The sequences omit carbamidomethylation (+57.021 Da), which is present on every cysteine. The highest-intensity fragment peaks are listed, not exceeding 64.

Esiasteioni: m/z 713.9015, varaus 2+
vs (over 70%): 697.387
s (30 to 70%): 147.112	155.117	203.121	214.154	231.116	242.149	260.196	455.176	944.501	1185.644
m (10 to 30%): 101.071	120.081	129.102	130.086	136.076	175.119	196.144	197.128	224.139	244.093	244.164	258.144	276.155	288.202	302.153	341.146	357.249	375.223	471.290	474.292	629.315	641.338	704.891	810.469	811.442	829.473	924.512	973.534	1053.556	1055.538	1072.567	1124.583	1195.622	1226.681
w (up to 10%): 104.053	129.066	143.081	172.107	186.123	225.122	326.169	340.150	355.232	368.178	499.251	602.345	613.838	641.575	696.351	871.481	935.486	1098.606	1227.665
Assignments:
m/z 101.071: a1
m/z 129.102: y1-H2O
m/z 130.086: y1-NH3
m/z 147.112: y1
m/z 214.154: a2
m/z 224.139: b2-H2O
m/z 225.122: b2-NH3
m/z 242.149: b2
m/z 258.144: y2-H2O
m/z 276.155: y2
m/z 355.232: b3
m/z 375.223: y3
m/z 474.292: y4
m/z 602.345: y5
m/z 704.891: precursor-H2O 2+
m/z 829.473: y8
m/z 935.486: b9-H2O
m/z 944.501: y9
m/z 1055.538: y10-NH3
m/z 1072.567: y10
m/z 1185.644: y11
First choice: QILQDGGLQVVEK - 99%
PTMs: none
Chemical formula: C62H107N17O21
Mass error: +4.0 ppm
Matched intensity: 36%
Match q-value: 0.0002
Stretches of unproven order: Q1-I2, G6-L8
Apparently also in the isolation window: VMAAENIPENPLK, charge 2, m/z 713.37; its peaks: b2 231.116, y2 260.196, b3 302.153, y3 357.249, y4 471.290, y6 697.387, y7 810.469, y8 924.512, y9 1053.556, y11 1195.622

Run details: The sample under study is from Canis lupus lupus. Recorded for this sample: material: periodontal ligament stem cells. Proteins were subjected to digestion with trypsin. The spectra were recorded on Q Exactive.